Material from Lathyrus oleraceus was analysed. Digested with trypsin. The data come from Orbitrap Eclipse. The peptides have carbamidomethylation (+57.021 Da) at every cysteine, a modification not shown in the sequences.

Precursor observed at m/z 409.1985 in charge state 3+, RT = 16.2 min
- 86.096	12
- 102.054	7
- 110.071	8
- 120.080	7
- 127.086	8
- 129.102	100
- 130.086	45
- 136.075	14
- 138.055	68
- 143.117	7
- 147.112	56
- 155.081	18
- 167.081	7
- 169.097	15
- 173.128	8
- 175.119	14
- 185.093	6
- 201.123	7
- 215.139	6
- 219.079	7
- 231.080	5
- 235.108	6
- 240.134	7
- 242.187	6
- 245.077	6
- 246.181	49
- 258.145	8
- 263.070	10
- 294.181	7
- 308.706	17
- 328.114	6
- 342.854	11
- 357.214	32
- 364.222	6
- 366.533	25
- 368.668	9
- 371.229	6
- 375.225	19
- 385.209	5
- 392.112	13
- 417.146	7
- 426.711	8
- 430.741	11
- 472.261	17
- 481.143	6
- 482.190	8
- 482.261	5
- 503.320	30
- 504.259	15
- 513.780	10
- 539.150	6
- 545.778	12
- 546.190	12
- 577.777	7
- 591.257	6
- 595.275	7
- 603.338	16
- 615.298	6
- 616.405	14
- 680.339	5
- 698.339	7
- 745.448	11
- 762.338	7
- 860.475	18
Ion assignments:
m/z 147.11: y(1)
m/z 246.18: y(2)
m/z 375.23: y(3)
m/z 503.32: y(4)
m/z 616.41: y(5)
m/z 308.71: y(5)^2
m/z 745.45: y(6)
m/z 860.48: y(7)
m/z 430.74: y(7)^2
m/z 504.26: y(8)^2
m/z 577.78: y(9)^2
m/z 219.08: b(2)
m/z 481.14: b(4)
m/z 129.10: y(1)-H2O
m/z 130.09: y(1)-NH3
m/z 357.21: y(3)-H2O
m/z 364.22: y(6)-H2O^2
m/z 472.26: y(8)-CH4SO^2
m/z 545.78: y(9)-CH4SO^2
m/z 155.08: b(2)-CH4SO
m/z 417.15: b(4)-CH4SO
m/z 546.19: b(5)-CH4SO
m/z 482.19: b(8)-NH3^2
m/z 371.23: int ELK
m/z 392.11: int M[Oxidation]DE
m/z 539.15: int M[Oxidation]M[Oxidation]DE
m/z 86.10: imm. L/I
m/z 102.05: imm. E
Likeliest peptide: AM[Oxidation]M[Oxidation]DELKEVK, near certain
Mods: oxidation on M2 and oxidation on M3 | Elemental formula: C50H88N12O19S2 | Theoretical neutral mass: 1224.5730 Da | Matched intensity: 61% | Bond coverage: 9 of 9 | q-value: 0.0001 | Order not fixed by the main ion series: none